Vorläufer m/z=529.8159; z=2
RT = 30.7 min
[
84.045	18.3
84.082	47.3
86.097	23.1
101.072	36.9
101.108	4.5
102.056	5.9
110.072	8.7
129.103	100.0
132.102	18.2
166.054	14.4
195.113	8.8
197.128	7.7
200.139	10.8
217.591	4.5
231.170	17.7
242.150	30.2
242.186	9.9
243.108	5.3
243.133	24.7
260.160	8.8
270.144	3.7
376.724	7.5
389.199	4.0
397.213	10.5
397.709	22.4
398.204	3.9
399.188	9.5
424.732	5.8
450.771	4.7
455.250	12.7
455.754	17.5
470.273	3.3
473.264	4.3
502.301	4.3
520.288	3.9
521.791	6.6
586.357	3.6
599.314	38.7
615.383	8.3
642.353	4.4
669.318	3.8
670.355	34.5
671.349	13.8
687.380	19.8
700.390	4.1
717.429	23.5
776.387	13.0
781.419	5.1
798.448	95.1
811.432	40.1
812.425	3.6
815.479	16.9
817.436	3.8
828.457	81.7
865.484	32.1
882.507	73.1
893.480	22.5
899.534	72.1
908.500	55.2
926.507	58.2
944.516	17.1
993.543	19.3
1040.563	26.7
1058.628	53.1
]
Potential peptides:
- KLKSENQVL (prob. 99%)
PTMs: none
Formula: C46H83N13O15
Calculated mass: 1057.6132 Da
Mass error: +3.9 ppm
Matched intensity: 26%
Backbone bonds with an ion: 5 of 8
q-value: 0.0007
Organism: Homo sapiens
Neutral mass: 1057.617 Da
Fragment assignments: Imm-E-H2O (84.05) | Imm-K-NH3 (84.08) | Imm-L/I (86.10) | Imm-Q (101.07) | a(1) (101.11) | Imm-E (102.06) | y(1) (132.10) | y(2) (231.17) | b(2) (242.19) | b(8)-NH3++ (455.75) | y(4) (473.26) | b(5) (586.36) | y(6)-H2O (671.35) | b(6) (700.39) | b(7)-NH3 (811.43) | y(7) (817.44) | b(7) (828.46)

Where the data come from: The origin of the sample is Homo sapiens. Experimental condition: extract: MHC class I immunoprecipitated peptides. The peptides went into the measurement without being digested by a protease. Tandem mass spectra were obtained on orbitrap.